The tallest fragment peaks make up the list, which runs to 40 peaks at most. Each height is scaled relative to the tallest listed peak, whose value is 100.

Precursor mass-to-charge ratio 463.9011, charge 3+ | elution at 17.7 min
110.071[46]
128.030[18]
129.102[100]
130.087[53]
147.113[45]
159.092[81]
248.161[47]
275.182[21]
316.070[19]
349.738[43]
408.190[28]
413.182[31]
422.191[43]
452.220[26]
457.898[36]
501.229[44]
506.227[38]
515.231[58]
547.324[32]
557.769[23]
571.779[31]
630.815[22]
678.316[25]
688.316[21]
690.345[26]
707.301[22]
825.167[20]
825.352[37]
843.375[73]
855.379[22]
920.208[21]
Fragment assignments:
147.113,y1
248.161,y2
547.324,y4
843.375,b6
422.191,b6 2+
515.231,b7 2+
571.779,b8 2+
129.102,y1-H2O
130.087,y1-NH3
413.182,b6-H2O 2+
506.227,b7-H2O 2+
457.898,precursor-H2O 3+
110.071,immonium H
159.092,immonium W
Candidate: EYRQEHWLTK (90%)
Calculated monoisotopic mass: 1388.6837 Da
Error: -1.6 ppm
Source protein: Trimethylamine methyltransferase (CPZ25_013865, A0A4P9C9U6)
Protein positions: 419-428
Neutral mass: 1388.681 Da
Order not shown by the fragments: E1-H6

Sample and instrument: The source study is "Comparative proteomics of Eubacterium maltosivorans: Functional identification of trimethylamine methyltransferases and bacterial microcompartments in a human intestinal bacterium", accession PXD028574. The sample under study is from Eubacterium maltosivorans. Conditions of this sample: material: cells; medium: basal medium with 2.5 g/L peptone and 2.5 g/L yeast extract; treatment: betaine; dose: 20 mM; time: late exponential phase. The digestion used trypsin. Instrument: Orbitrap Exploris 480, HCD.